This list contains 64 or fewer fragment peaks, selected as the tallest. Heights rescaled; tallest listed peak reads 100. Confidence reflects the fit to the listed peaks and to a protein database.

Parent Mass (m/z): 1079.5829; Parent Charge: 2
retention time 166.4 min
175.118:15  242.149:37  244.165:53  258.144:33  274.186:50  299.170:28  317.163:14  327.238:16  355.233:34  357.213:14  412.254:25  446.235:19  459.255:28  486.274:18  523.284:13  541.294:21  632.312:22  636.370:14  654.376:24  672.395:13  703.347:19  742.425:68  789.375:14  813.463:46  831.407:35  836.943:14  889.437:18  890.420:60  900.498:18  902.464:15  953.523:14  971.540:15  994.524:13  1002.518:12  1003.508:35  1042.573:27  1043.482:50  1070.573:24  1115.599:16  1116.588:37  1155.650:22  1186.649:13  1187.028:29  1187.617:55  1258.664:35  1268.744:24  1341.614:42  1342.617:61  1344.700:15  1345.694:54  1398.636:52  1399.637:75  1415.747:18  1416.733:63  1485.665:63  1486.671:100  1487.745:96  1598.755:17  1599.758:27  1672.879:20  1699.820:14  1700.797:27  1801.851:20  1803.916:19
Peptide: AVAIMK[Carboxymethyl]AASAALITNTNSQPK [70%]
Marked peaks: b_3 242.15 | y_2 244.17 | a_4 327.24 | b_4 355.23 | y_4 459.26 | b_5 486.27 | y_16^2 836.94 | y_8 889.44 | y_17^2 902.46 | y_19^2 994.52 | y_9 1002.52 | precursor-H2O^2 1070.57 | y_10 1115.60 | y_11 1186.65 | y_13 1344.70 | y_14 1415.75 | y_16 1672.88 | y_17 1803.92

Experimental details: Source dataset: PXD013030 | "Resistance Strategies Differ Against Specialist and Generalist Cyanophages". Recorded for this sample: organism: Synechococcus; treatment: cyanophage infection. Protease: trypsin. Run on Q Exactive, fragmented with HCD.